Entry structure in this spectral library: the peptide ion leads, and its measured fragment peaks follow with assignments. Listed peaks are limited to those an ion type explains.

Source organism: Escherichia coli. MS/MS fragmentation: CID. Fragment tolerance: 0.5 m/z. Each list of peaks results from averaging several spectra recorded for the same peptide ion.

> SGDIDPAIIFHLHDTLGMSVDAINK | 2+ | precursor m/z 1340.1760
445.40 5 y4
746.40 7 y7
934.40 9 y9
956.30 5 y17++
1087.90 15 y20-H2O++
1096.80 100 y20++
1148.50 18 y11 or b11-H2O
1153.80 11 b22++
1166.50 6 b11
1210.40 20 b23++ or y22++
1279.70 8 b12
1400.70 8 y13
1531.80 11 b14
1532.80 5 b14 iso1
1650.70 9 y15
1651.60 5 y15 iso1
1745.80 5 b16
1911.00 6 y17
Conf.: 0.99

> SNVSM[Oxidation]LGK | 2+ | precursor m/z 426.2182
185.10 6 b2-NH3
202.00 33 b2
204.20 11 y2
273.20 5 a3
284.20 4 b3-NH3
301.20 15 b3
317.30 10 y3
417.30 14 precursor-H2O++
464.20 21 y4
465.30 4 y4 iso1
518.30 5 b5-NH3
535.30 5 b5
551.30 100 y5
552.20 23 y5 iso1
631.30 10 b6-NH3
632.30 15 y6-H2O
648.30 6 b6
650.40 92 y6
651.40 25 y6 iso1
Conf.: 0.99

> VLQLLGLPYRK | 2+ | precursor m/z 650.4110
341.10 12 b3
437.20 6 b4-NH3
454.20 14 b4
539.30 5 a5
544.50 24 y9++
563.30 78 y4
564.30 23 y4 iso1
567.30 11 b5
601.10 8 y10++
607.30 12 b6-NH3
624.30 11 b6
641.60 17 precursor-H2O++
676.30 17 y5
677.40 6 y5 iso1
720.30 5 b7-NH3
733.40 100 y6
734.40 39 y6 iso1
737.30 9 b7
846.40 33 y7
847.50 16 y7 iso1
959.50 18 y8
960.50 10 y8 iso1
1087.60 6 y9
Conf.: 0.99